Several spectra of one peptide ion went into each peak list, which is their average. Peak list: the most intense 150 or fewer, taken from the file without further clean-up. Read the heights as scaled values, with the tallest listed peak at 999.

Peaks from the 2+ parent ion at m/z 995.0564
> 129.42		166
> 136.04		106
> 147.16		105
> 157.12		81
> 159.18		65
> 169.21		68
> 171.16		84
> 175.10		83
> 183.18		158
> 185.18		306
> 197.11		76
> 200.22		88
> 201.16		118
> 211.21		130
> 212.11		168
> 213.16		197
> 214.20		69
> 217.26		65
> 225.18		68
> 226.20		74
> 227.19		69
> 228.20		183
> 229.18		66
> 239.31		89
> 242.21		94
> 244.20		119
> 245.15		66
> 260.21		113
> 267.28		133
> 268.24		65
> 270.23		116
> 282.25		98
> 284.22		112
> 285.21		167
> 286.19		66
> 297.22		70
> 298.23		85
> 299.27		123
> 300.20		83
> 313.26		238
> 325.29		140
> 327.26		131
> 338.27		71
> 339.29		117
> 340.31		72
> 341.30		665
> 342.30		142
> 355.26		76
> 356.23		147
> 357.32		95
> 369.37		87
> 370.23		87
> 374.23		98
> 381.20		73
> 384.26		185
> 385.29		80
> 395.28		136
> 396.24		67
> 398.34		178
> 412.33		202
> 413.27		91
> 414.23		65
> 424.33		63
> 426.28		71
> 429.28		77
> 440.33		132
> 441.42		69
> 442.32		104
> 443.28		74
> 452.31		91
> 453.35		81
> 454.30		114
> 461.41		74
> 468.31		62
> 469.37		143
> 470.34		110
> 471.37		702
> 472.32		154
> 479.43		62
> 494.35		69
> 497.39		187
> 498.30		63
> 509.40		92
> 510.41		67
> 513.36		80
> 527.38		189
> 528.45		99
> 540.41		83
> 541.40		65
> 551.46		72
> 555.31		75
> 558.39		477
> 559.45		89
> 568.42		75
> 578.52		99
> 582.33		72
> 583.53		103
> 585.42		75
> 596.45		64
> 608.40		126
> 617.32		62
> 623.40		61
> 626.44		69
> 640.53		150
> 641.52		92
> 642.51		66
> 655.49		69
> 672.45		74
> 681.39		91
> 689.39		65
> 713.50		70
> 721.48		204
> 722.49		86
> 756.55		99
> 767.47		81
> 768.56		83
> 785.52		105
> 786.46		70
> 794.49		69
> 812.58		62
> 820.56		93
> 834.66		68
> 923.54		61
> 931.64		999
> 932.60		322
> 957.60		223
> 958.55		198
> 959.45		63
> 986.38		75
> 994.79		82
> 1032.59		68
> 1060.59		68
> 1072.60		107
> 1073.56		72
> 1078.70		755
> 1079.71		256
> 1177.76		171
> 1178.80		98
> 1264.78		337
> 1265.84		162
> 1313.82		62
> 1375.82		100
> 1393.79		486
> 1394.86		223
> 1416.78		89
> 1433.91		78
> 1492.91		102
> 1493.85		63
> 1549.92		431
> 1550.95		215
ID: LVAGVGVESVFPLYSPNIK - 99%
Modified residues: none; Theoretical neutral mass: 1988.0983 Da; Matched intensity: 51%; Cleavages seen: 17 of 18; Order taken from the database: L1-V2
Assignments: 931.64 (y8), 1078.70 (y9), 471.37 (y4), 341.30 (b4), 1393.79 (y12), 558.39 (y5), 1549.92 (y14), 1264.78 (y11), 932.60 (y8 13C), 185.18 (a2), 1079.71 (y9 13C), 313.26 (a4), 1394.86 (y12 13C), 1550.95 (y14 13C), 721.48 (y6), 412.33 (a5), 213.16 (b2), 497.39 (b6), 1177.76 (y10), 1265.84 (y11 13C), 472.32 (y4 13C), 356.23 (y3-H2O), 469.37 (a6), 440.33 (b5), 454.30 (y4-NH3), 260.21 (y2), 284.22 (b3), 136.04 (immonium Y), 147.16 (y1), 1492.91 (y13), 1375.82 (y12-H2O), 578.52 (b7-H2O), 1178.80 (y10 13C), 374.23 (y3), 242.21 (y2-H2O), 559.45 (y5 13C), 722.49 (y6 13C), 568.42 (a7), 794.49 (b9-H2O), 1060.59 (y9-H2O), 834.66 (y7), 596.45 (b7), 1493.85 (y13 13C), 498.30 (b6 13C), 812.58 (b9), 479.43 (b6-H2O)

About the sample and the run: The biological source of the sample is Zea mays. Fragmentation technique: HCD. MS2 resolution: low (0.5 m/z tolerance).